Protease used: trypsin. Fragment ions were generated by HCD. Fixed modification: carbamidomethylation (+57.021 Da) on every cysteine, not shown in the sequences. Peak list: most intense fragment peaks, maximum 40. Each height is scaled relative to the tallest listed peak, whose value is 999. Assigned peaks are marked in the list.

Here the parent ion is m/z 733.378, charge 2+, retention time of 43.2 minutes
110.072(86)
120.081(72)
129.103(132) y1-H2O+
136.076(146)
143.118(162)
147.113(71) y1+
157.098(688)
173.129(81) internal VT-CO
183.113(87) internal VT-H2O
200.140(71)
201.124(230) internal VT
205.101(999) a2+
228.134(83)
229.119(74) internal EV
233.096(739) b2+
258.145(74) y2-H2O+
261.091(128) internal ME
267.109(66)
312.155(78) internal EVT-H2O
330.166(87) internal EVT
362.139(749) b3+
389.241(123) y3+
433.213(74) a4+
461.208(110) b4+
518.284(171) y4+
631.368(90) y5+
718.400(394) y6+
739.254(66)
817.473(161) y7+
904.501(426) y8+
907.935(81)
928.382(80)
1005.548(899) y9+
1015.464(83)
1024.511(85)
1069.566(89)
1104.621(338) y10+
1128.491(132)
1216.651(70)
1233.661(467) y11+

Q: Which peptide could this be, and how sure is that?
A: TMEVTSVSIELEK, confident, 99%

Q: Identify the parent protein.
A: E3 ubiquitin-protein ligase TRIM39 (TRIM39, Q9HCM9), residues 304 to 316.

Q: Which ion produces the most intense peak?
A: The signal at m/z 205.101 corresponds to a2+, namely the first 2 residues (TM), charge 1+, minus CO.

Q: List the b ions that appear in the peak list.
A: b2, b3 and b4.